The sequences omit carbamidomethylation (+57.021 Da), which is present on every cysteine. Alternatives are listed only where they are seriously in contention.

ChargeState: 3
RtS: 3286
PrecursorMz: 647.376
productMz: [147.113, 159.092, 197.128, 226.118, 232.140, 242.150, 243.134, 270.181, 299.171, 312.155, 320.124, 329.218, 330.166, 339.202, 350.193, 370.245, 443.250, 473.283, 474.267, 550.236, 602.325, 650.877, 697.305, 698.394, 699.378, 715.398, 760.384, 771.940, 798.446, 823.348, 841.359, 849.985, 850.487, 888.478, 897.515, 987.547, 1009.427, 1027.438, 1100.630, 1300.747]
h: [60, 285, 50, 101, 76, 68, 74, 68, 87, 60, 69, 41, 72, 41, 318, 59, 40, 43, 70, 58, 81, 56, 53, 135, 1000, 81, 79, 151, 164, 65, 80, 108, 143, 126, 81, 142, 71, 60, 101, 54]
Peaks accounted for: 147.113 = y1+ +K; 760.384 = y6+; 888.478 = y7+ +K; 987.547 = y8+ +V; 1100.630 = y9+ +I; 1300.747 = y11+ +SL; 650.877 = y11++; 715.398 = y12++ +E; 771.940 = y13++ +I; 849.985 = y15++ +GV; 242.150 = b3+ +GAI; 299.171 = b4+ +G; 270.181 = int. IGV; 312.155 = int. IES-H2O; 330.166 = int. IES; 443.250 = int. IESL; 850.487 = y15++ isotope
Match: GAIGVIESLIVKEQNLEK
P(correct): 0.99
PTMs: none
Formula: C86H150N22O28
Matched intensity: 33%
Backbone bonds with an ion: 10 of 17
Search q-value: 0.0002
Source protein: CO-methylating acetyl-CoA synthase (TEPIRE1_0613, F4LVQ2)
Protein positions: 63-80

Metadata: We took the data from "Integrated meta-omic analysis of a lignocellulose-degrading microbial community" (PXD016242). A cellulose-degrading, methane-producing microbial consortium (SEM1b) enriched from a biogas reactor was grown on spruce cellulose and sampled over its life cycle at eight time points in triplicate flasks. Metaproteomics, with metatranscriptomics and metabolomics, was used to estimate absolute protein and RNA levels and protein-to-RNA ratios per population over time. Recorded for this sample: organism: SEM1b microbial consortium (Ruminiclostridium thermocellum, Coprothermobacter proteolyticus, Methanothermobacter thermautotrophicus and others); material: cells from culture; medium: spruce cellulose medium; time: 23 h. The enzyme used for digestion was trypsin. Acquisition details: instrument Q Exactive, fragmentation HCD.